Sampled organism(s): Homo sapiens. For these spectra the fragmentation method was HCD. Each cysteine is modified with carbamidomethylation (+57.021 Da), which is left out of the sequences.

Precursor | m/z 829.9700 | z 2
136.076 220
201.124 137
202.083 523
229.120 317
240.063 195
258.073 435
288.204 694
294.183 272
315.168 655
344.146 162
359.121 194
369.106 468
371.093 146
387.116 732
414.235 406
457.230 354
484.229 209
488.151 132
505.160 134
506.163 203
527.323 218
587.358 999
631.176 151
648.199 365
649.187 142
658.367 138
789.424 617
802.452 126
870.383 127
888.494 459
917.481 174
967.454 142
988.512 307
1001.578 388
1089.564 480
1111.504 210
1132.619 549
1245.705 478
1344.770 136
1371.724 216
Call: SNIVIMLVGNKSDLR
Assignment confidence: 99%
Modifications: none; Elemental formula: C71H127N21O22S; Calculated mass: 1657.9185 Da; Measured neutral mass: 1657.925 Da; Residues whose order the peaks leave open: S1-N2, G9-D13, L14-R15
Assigned peaks: y2 at 288.204 | y7 at 789.424 | y8 at 888.494 | y9 at 1001.578 | y10 at 1132.619 | y11 at 1245.705 | y12 at 1344.770 | b2 at 202.083 | b3 at 315.168 | b4 at 414.235 | b5 at 527.323 | b6 at 658.367 | b13 at 1371.724 | int. DL-28 at 201.124 | int. DL at 229.120